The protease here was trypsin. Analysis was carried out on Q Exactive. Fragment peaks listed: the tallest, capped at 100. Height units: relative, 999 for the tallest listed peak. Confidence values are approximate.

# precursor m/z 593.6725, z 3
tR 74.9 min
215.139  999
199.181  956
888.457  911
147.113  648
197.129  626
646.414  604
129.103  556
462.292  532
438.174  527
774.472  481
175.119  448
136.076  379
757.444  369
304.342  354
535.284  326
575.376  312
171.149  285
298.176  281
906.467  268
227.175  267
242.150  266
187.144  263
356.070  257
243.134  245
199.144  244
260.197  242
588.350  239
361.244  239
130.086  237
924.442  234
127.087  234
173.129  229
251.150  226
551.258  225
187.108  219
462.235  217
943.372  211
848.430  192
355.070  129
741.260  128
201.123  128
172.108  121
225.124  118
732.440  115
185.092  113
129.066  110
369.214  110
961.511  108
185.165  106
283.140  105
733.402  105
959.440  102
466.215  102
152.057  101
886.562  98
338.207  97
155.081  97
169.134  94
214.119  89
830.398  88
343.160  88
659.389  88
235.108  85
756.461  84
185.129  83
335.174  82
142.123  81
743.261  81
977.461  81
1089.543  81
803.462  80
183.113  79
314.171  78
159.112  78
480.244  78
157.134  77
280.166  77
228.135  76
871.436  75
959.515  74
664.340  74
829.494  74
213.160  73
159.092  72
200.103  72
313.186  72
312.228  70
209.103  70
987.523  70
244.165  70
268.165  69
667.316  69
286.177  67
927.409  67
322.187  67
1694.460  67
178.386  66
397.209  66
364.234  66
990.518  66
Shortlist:
1. ELLLHANDVQALTTIK, 0.99
PTMs: none; Elemental formula: C79H135N21O25; Precursor error: +1.1 ppm; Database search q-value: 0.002; Order taken from the database: E1-L2, L3-D8
Fragment assignments: y1-H2O (129.10), y1-NH3 (130.09), y1 (147.11), a2 (215.14), b2-H2O (225.12), b2 (243.13), y2 (260.20), int ALT-H2O (268.17), int ALT (286.18), int QAL (313.19), int LHA (322.19), b3-H2O (338.21), int DVQ (343.16), y3 (361.24), int LLH (364.23), int HAND (438.17), y4 (462.29), y5 (575.38), b5-H2O (588.35), y6 (646.41), b6-H2O (659.39), y7-H2O (756.46), y7-NH3 (757.44), y7 (774.47), b8-H2O (888.46), b8 (906.47), b9-H2O (987.52)